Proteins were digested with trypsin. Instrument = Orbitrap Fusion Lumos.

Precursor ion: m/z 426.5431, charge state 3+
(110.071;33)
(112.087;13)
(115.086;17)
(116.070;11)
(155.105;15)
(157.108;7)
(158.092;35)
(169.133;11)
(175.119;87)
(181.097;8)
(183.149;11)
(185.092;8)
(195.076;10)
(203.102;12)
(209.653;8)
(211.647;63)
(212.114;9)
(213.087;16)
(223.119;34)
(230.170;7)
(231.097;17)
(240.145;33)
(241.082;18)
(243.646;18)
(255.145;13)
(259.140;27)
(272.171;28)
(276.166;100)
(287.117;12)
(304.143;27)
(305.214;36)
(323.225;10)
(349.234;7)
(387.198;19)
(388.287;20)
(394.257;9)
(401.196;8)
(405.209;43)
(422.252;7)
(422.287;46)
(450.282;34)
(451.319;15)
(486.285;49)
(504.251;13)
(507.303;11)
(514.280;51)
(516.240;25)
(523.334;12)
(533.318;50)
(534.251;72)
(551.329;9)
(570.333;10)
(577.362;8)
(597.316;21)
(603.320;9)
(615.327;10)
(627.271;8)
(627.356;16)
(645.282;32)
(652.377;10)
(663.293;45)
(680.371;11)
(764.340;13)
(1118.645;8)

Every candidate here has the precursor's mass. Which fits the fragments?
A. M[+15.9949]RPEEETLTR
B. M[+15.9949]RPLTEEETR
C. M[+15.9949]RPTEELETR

B
Ion matches (b and y): 4 for A, 10 for B and 5 for C.

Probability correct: 99%
Marked peaks: 175.119 y1, 276.166 y2, 405.209 y3, 534.251 y4, 663.293 y5, 764.340 y6, 304.143 b2, 401.196 b3, 514.280 b4, 615.327 b5, 157.108 y1-H2O, 158.092 y1-NH3, 259.140 y2-NH3, 387.198 y3-H2O, 516.240 y4-H2O, 645.282 y5-H2O, 240.145 b2-CH4SO, 287.117 b2-NH3, 450.282 b4-CH4SO, 551.329 b5-CH4SO, 597.316 b5-H2O, 680.371 b6-CH4SO, 486.285 a4, 203.102 internal TE-CO, 213.087 internal TE-H2O, 231.097 internal TE, 112.087 Imm-R-NH3